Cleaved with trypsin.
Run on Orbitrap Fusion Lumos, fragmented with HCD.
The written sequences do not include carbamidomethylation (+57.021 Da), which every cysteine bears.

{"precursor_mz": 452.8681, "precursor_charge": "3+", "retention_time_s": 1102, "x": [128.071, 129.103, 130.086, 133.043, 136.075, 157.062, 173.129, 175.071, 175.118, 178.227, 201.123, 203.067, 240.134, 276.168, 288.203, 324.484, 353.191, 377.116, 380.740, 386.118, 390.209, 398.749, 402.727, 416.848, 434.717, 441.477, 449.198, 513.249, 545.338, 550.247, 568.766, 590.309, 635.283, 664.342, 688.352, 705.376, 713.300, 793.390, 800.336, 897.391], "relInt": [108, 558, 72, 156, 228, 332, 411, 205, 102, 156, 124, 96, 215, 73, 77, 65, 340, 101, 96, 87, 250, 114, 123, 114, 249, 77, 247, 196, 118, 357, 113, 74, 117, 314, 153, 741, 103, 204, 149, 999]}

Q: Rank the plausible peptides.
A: SDEKPSYCNTR (confidence 99%)

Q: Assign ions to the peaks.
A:
immonium C(cam)	133.04
immonium Y	136.08
a2	175.07
y1	175.12
b2	203.07
y2	276.17
y3	390.21
y7(2+)	449.20
y8(2+)	513.25
y4	550.25
y9-H2O(2+)	568.77
y10(2+)	635.28
y5	713.30
y6	800.34
y7	897.39

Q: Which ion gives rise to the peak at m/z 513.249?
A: Ion: y8(2+). m/z: 513.249. Corresponds to the last 8 residues (KPSYCNTR), charge 2+.

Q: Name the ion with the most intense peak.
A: The m/z 897.391 peak is y7, meaning the last 7 residues (PSYCNTR), charge 1+.